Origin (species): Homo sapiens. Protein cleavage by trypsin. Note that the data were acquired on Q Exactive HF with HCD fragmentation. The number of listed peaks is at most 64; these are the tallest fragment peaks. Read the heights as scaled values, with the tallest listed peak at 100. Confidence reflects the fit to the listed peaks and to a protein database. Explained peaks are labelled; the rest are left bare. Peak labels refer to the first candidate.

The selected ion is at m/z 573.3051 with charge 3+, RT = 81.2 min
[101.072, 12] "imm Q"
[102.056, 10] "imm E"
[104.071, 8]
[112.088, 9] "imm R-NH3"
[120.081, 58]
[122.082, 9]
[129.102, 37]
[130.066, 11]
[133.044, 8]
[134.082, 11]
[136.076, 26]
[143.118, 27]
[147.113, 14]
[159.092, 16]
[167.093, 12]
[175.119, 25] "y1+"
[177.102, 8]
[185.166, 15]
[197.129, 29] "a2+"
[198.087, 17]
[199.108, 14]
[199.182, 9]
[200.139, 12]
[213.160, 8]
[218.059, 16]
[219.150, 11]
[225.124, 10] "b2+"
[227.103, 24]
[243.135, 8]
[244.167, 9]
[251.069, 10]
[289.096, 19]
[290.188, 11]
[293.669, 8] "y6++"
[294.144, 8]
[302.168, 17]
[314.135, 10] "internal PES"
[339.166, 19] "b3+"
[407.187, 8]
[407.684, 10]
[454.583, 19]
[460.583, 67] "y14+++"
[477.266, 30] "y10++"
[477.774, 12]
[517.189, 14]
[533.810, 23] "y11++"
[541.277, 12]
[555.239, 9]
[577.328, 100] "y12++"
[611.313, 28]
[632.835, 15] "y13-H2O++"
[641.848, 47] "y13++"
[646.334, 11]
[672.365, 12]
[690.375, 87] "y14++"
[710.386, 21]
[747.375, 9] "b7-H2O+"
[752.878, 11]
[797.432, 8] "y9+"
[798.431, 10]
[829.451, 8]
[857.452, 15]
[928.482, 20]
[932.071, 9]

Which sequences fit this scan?
* [Gln->pyro-Glu]-QLNPESIRPGGPGGLSR | 0.99